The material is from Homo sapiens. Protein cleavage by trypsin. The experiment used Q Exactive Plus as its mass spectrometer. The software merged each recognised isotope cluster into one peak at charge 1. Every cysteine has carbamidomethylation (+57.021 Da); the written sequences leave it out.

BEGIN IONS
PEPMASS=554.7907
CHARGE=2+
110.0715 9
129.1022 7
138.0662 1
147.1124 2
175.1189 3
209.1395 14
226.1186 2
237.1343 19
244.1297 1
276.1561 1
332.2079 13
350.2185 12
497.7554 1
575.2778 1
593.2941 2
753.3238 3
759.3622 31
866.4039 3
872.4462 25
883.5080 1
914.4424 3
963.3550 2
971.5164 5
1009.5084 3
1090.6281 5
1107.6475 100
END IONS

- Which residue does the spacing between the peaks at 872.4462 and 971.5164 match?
  They sit 99.0702 apart, and that matches valine (V) (residue mass 99.0684).

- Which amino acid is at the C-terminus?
  It is arginine (R).

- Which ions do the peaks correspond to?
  {"y1": 175.1189, "y5": 575.2778, "y7": 759.3622, "y8": 872.4462, "y9": 971.5164, "b2": 237.1343, "b3": 350.2185, "b3-H2O": 332.2079, "a2": 209.1395, "imm. H": 110.0715}

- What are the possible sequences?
  HVIPSPSTDR
Est. probability: 99%

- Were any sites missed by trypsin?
  No.

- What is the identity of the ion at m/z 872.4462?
  Peak m/z 872.4462 -> y8: the last 8 residues (IPSPSTDR), charge 1+.

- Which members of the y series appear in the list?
  y1, y5, y7, y8 and y9.

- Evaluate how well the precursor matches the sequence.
  Error -0.4 ppm vs. calculated m/z 554.7909.